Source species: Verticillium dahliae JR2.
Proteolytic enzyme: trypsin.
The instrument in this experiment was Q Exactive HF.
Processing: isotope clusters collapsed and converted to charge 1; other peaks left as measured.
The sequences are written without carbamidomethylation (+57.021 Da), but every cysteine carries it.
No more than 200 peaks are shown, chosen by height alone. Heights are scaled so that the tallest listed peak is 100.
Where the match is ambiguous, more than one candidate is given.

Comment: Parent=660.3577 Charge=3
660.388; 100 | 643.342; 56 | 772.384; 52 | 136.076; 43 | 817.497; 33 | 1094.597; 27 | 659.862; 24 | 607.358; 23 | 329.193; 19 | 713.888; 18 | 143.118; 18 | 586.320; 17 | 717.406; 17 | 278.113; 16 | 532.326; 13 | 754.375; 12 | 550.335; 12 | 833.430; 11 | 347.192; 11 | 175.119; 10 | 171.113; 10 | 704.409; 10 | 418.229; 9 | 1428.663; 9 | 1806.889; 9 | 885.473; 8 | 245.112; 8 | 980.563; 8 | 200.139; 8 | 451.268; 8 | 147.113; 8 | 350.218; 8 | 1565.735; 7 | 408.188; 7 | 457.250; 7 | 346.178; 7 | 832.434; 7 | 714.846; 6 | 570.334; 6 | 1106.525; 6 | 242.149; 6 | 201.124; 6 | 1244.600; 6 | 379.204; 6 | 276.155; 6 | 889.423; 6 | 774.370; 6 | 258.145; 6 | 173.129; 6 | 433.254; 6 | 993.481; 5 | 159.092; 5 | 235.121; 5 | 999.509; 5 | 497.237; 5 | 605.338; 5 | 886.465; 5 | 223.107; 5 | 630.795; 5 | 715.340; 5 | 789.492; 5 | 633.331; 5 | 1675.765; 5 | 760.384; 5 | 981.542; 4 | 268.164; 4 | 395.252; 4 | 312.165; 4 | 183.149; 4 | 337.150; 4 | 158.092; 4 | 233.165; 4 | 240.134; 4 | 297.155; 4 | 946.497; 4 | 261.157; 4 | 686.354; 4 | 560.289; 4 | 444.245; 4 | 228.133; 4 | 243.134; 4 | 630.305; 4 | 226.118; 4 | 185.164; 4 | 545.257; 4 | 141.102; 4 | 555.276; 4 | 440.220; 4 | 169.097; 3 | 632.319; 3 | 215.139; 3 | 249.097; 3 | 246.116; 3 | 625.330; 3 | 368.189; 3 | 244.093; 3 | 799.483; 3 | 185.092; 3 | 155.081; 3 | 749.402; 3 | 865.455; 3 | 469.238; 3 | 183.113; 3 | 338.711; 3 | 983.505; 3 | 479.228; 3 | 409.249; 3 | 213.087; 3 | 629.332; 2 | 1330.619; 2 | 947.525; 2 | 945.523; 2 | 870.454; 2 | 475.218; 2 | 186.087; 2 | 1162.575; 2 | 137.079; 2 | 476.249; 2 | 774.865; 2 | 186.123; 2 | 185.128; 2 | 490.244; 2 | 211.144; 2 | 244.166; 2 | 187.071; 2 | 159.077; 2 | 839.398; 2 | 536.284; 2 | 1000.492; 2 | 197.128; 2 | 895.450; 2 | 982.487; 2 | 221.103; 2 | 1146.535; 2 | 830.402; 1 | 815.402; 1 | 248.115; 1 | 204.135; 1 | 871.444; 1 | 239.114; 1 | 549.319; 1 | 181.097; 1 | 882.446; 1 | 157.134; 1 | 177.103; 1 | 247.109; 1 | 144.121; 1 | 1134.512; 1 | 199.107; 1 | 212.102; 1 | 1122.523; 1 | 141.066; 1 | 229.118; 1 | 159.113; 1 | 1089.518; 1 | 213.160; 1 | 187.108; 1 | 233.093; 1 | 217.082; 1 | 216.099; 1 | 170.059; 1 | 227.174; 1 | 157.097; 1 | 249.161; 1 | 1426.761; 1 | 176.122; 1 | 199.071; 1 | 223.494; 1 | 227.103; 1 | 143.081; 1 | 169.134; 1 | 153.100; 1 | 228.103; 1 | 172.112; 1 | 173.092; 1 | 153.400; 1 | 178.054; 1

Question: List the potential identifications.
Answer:
#1 VIHTVGPIYNIEGPAAAEK | 99%

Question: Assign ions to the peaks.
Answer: 147.113 -> y1; 276.155 -> y2; 347.192 -> y3; 418.229 -> y4; 586.320 -> y6; 643.342 -> y7; 772.384 -> y8; 885.473 -> y9; 999.509 -> y10; 1162.575 -> y11; 213.160 -> b2; 350.218 -> b3; 451.268 -> b4; 550.335 -> b5; 607.358 -> b6; 704.409 -> b7; 817.497 -> b8; 409.249 -> b8++; 980.563 -> b9; 1094.597 -> b10; 258.145 -> y2-H2O; 625.330 -> y7-H2O; 754.375 -> y8-H2O; 982.487 -> y10-NH3; 629.332 -> y12-H2O++; 433.254 -> b4-H2O; 532.326 -> b5-H2O; 799.483 -> b8-H2O; 185.164 -> a2; 141.102 -> int(PA-CO); 143.081 -> int(AA); 155.081 -> int(GP); 157.097 -> int(VG); 159.077 -> int(EG-CO); 169.097 -> int(PA); 173.129 -> int(TV-CO); 183.113 -> int(TV-H2O); 183.149 -> int(PI-CO); 187.071 -> int(EG); 200.139 -> int(NI-CO); 201.124 -> int(TV); 211.144 -> int(PI); 215.139 -> int(IE-CO); 221.103 -> int(HT-H2O); 226.118 -> int(GPA); 228.133 -> int(NI); 239.114 -> int(HT); 240.134 -> int(PAA); 243.134 -> int(IE); 268.164 -> int(GPI); 278.113 -> int(YN); 297.155 -> int(GPAA); 136.076 -> imm(Y); 137.079 -> imm(Y) 13C